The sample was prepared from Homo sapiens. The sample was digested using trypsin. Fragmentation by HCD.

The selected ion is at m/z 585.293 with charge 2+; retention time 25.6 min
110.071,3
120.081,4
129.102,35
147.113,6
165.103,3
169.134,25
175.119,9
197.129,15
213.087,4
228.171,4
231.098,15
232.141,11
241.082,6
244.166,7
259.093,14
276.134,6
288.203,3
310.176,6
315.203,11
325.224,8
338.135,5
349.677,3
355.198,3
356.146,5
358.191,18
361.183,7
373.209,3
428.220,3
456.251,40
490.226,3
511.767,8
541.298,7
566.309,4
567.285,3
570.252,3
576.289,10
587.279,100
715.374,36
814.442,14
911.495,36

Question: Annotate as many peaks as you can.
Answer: y1 at 175.119, y2 at 232.141, y3 at 361.183, y4 at 490.226, y5 at 587.279, y6 at 715.374, y6++ at 358.191, y7 at 814.442, y8 at 911.495, y8++ at 456.251, b2 at 259.093, b3 at 356.146, y5-NH3 at 570.252, y6-NH3++ at 349.677, y9-H2O++ at 511.767, b2-H2O at 241.082, b3-H2O at 338.135, a2 at 231.098, precursor-H2O++ at 576.289, internal PV-CO at 169.134, internal PV at 197.129, internal VK at 228.171, internal PVK at 325.224, internal KPE at 355.198

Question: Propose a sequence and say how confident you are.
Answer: Q[Deamidated]EPVKPEEGR 0.99

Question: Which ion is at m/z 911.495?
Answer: m/z 911.495 is identified as y8, representing the last 8 residues (PVKPEEGR), charge 1+.

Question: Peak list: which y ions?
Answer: y1, y2, y3, y4, y5, y6, y7 and y8.

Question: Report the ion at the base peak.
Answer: The signal at m/z 587.279 is annotated y5: the last 5 residues (PEEGR), charge 1+.

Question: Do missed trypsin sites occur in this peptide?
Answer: None were missed.